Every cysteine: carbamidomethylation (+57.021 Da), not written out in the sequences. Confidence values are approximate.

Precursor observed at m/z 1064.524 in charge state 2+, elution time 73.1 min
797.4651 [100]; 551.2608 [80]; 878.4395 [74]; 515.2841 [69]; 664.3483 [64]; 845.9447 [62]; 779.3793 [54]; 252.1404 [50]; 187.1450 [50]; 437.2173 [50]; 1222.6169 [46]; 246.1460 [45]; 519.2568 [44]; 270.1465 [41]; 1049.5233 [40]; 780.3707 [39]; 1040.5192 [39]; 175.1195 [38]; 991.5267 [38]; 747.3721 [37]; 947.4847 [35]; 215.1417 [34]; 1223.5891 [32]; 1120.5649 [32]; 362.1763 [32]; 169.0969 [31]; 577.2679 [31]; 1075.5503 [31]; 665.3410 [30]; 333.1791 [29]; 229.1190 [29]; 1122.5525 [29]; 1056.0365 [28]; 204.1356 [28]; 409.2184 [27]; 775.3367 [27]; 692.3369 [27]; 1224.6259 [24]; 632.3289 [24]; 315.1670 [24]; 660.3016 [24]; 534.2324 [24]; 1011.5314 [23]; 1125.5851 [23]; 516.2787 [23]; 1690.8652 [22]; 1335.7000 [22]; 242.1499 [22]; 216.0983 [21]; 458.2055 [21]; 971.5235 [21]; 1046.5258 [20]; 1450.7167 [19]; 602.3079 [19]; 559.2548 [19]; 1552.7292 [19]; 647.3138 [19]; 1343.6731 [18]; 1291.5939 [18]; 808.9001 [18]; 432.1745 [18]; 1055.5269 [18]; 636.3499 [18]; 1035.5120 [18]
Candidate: [Formyl]-YGINTTDIFQTVDLWEGK
Probability: 0.80
Precursor neutral mass: 2127.033 Da
Matched peaks:
204.1356	y2+
315.1670	y3-H2O+
333.1791	y3+
362.1763	b3+
432.1745	internal NTTD
458.2055	b4-H2O+
519.2568	y4+
559.2548	b5-H2O+
577.2679	b5+
660.3016	b6-H2O+
747.3721	y6+
775.3367	b7-H2O+
947.4847	y8+
1055.5269	precursor-H2O++
1056.0365	precursor-H2O++ M+1
1075.5503	y9+
1222.6169	y10+
1335.7000	y11+
1450.7167	y12+

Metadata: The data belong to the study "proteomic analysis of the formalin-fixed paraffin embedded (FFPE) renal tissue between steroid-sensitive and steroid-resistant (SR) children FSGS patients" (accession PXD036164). Sample organism: Homo sapiens. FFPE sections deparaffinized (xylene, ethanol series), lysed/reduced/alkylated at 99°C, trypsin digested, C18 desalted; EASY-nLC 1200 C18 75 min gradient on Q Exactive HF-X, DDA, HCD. The sample: material: kidney biopsy, formalin-fixed paraffin-embedded; clinical group: focal segmental glomerulosclerosis (children). Cleavage enzyme: trypsin. Fragmented using HCD.